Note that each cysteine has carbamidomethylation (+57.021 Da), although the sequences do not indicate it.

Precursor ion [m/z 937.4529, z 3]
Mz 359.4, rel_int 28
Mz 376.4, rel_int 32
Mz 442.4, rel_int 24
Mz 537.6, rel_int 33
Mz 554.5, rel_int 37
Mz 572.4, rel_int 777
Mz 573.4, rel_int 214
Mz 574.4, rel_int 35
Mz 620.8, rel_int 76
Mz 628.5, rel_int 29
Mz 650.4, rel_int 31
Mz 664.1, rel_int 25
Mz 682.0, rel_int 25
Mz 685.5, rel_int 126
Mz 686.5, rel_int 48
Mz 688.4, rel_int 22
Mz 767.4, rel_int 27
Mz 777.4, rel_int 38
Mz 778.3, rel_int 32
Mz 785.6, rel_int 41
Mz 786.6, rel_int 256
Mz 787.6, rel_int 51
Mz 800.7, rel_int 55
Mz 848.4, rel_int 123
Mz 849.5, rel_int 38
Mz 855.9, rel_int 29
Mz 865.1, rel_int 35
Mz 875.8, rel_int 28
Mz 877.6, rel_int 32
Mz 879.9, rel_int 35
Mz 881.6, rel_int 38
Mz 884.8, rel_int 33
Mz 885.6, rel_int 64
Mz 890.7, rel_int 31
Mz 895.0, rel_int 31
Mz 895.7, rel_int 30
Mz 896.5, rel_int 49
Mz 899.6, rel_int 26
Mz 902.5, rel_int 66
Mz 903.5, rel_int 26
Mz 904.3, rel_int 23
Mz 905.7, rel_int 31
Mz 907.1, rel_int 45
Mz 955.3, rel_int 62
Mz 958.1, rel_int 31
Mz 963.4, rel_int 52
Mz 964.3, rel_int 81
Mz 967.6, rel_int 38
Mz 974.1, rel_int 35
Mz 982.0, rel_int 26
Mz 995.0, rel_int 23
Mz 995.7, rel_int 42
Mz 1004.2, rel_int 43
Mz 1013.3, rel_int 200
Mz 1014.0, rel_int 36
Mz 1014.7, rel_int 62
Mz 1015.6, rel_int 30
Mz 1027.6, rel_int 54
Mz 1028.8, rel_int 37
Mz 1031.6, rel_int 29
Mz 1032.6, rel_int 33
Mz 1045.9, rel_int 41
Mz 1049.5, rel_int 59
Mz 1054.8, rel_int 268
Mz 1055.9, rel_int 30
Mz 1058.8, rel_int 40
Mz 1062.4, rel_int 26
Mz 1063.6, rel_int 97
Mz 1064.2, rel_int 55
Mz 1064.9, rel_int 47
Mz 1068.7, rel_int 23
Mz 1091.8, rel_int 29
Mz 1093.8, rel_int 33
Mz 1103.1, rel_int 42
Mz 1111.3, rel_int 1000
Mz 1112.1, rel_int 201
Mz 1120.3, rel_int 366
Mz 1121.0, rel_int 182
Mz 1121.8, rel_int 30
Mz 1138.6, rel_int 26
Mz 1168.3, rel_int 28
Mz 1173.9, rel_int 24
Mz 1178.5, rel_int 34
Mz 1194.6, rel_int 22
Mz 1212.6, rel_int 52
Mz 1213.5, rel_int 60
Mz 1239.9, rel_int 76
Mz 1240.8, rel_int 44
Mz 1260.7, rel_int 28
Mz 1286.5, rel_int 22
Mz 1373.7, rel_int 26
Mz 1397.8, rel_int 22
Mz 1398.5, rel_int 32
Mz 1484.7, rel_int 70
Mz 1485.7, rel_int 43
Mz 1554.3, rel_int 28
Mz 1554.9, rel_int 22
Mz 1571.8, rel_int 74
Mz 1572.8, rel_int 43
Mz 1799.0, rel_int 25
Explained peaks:
ion	m/z
y3	376.4
y5	572.4
y6	685.5
y7	786.6
y8	885.6
y9	1014.7
y11	1239.9
y16²⁺	881.6
y18²⁺	982.0
y21²⁺	1121.0
b4	442.4
b6	628.5
b8	848.4
b10	1049.5
b11	1212.6
b13	1397.8
b14	1484.7
b15	1571.8
b19²⁺	1013.3
b21²⁺	1120.3
b11-H2O	1194.6
b21-H2O²⁺	1111.3
b20-H2O²⁺ or y19-H2O²⁺	1054.8
y19²⁺ or b20²⁺	1063.6
y5 M+1	573.4
y6 M+1	686.5
y7 M+1	787.6
b8 M+1	849.5
y9 M+1	1015.6
y11 M+1	1240.8
b14 M+1	1485.7
b15 M+1	1572.8
Best match: AIQEEGGYSNYGQSSPQEVTIPVQTK
Confidence in the match: very high
Modified residues: none
Elemental formula: C121H188N32O45
Calculated monoisotopic mass: 2809.3406 Da
Mass error: -1.3 ppm
Bonds covered: 15 of 25
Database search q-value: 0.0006
Source protein: Z band alternatively spliced PDZ-motif protein 66, isoform E (Zasp66, Q8IQB4)
Position in protein: 353-378

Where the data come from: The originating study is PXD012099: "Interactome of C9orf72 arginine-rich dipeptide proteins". Sample organism: Drosophila melanogaster. Tandem affinity purification (protein G/streptavidin GSTAP tag, TEV cleavage) of dipeptide proteins from fly heads; trypsin digestion; C8 tip cleanup; nanoLC C18 90 min gradient; LTQ Orbitrap Velos top-15 DDA with CID; Mascot search. Sample conditions: material: brain (adult neurons); genotype: elavGS-driven polyPR (90-100 repeats) with GSTAP tag; treatment: bait: polyPR; extract: tandem affinity purification (GSTAP). The protease used was trypsin. Instrument: LTQ Orbitrap Velos; fragmentation: CID. The fragment scans are low resolution (about ±0.5 m/z).